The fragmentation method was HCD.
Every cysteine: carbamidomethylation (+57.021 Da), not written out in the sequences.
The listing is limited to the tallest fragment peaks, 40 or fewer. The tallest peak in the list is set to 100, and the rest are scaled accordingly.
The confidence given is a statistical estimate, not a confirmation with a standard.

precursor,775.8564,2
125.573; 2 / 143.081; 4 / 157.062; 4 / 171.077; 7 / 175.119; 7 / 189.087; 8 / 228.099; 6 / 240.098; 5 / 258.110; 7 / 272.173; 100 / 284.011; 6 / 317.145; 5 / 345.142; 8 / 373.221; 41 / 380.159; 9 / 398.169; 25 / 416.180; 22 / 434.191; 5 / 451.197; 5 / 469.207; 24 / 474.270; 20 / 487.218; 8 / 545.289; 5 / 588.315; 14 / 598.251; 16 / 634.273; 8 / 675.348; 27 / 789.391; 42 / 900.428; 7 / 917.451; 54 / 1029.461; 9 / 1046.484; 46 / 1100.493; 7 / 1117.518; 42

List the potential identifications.
#1 STSSAAEQNSNTTPR [very high]

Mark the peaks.
175.119: y1 +R, 272.173: y2 +P, 373.221: y3 +T, 474.270: y4 +T, 588.315: y5 +N, 675.348: y6 +S, 789.391: y7 +N, 917.451: y8 +Q, 1046.484: y9 +E, 1117.518: y10 +A, 189.087: b2 +ST, 434.191: b5 +SSA, 634.273: b7 +AE, 900.428: y8-NH3, 1029.461: y9-NH3, 1100.493: y10-NH3, 171.077: b2-H2O, 258.110: b3-H2O, 345.142: b4-H2O, 416.180: b5-H2O, 487.218: b6-H2O, 143.081: internal AA, 317.145: internal NTT